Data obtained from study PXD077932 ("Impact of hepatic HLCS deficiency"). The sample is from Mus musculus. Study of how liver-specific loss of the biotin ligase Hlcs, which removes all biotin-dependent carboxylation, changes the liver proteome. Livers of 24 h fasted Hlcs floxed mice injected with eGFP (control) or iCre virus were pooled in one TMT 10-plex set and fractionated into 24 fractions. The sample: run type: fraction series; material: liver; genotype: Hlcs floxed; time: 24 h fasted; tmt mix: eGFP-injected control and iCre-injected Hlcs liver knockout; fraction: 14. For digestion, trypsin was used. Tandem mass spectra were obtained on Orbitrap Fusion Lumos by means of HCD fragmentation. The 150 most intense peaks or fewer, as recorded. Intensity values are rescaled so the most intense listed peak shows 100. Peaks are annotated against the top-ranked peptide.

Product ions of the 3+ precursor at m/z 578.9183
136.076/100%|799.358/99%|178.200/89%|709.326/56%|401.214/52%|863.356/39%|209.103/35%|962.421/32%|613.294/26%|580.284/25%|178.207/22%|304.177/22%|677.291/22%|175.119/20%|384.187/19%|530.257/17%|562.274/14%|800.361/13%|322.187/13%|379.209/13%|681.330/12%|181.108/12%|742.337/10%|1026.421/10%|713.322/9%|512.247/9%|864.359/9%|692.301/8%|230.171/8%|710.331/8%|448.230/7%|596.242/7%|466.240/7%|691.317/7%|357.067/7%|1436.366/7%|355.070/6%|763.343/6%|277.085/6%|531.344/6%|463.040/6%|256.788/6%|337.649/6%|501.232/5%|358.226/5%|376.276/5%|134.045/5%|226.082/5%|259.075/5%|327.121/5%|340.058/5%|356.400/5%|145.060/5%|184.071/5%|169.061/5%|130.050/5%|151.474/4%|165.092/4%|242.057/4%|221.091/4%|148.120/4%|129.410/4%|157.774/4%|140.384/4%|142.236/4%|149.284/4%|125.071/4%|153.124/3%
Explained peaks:
mz,ion
136.08,imm Y
145.06,GS internal
175.12,y1+
181.11,a2+
209.10,b2+
221.09,YG internal
259.08,EM[Oxidation]-H2O internal
277.09,EM[Oxidation] internal
304.18,b3-H2O+
322.19,b3+
379.21,b4+
384.19,y3-NH3+
401.21,y3+
448.23,b5-H2O+
466.24,b5+
512.25,y4-H2O+
530.26,y4+
562.27,b6-H2O+
613.29,y5-CH4SO+
677.29,y5+
681.33,a7+
691.32,b7-H2O+
692.30,b7-NH3+
709.33,b7+
710.33,b7+ iso1
742.34,y6-CH4SO+
799.36,y7-CH4SO+
800.36,y7-CH4SO+ iso1
863.36,y7+
864.36,y7+ iso1
962.42,y8-CH4SO+
1026.42,y8+
Possible identities: {"HAIGSNEYGEM[Oxidation]EPER": 0.99}
Elemental formula: C71H107N21O28S
Calculated mass: 1733.7315 Da
Bonds covered: 10 of 14
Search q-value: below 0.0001
Protein match: [Pyruvate dehydrogenase [acetyl-transferring]]-phosphatase 2, mitochondrial (Pdp2, Q504M2)
Protein positions: 480-494
Organism: Mus musculus
Neutral mass: 1733.733 Da